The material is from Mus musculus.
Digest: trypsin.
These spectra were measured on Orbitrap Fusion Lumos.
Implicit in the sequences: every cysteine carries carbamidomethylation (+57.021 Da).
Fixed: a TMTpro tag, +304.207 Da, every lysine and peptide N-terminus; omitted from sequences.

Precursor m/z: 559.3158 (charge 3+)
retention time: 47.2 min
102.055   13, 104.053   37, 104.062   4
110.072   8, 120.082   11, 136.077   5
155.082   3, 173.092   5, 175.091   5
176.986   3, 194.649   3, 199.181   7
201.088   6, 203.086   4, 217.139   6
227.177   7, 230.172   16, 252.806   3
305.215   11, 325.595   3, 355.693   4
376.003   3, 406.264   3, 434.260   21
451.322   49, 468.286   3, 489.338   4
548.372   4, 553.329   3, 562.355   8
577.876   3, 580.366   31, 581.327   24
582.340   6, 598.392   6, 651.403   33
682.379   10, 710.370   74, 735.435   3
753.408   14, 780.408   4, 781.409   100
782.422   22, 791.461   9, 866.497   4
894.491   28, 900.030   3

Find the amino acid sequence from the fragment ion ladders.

At charge 3+, a precursor m/z of 559.3158 gives a neutral mass of 1674.926 Da.

The y series goes from the C-terminus, and its starting value is water plus a proton (19.018):
y1 451.322: +432.304 = K(+304.21)
y2 580.366: +129.044 = E
y3 651.403: +71.037 = A
From: last y ion; to: whole peptide (MH+); difference: 1024.53 = a gap (residues unknown)

The b series goes from the N-terminus, and its starting value is a proton (1.007):
b1 434.260: +433.253 = E with the terminal +304.21
b2 581.327: +147.067 = F
b3 710.370: +129.043 = E
b4 781.409: +71.039 = A
b5 894.491: +113.082 = L/I

b 894.491 plus y 651.403 differs from the neutral mass plus two protons by 131.05 = M

The spectrum matches EFEALMAEK, whose calculated mass is 1674.915 Da. Note that the steps do not separate L from I.

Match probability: 99%
Labelled peaks: 102.055 -> imm(E), 104.053 -> imm(M), 120.082 -> imm(F), 173.092 -> int. EA-28, 175.091 -> int. MA-28, 201.088 -> int. EA, 203.086 -> int. MA, 305.215 -> cleaved tag, 406.264 -> a(1), 434.260 -> b(1), 451.322 -> y(1), 553.329 -> a(2), 562.355 -> y(2)-18, 580.366 -> y(2), 581.327 -> b(2), 651.403 -> y(3), 682.379 -> a(3), 710.370 -> b(3), 753.408 -> a(4), 781.409 -> b(4), 866.497 -> a(5), 894.491 -> b(5)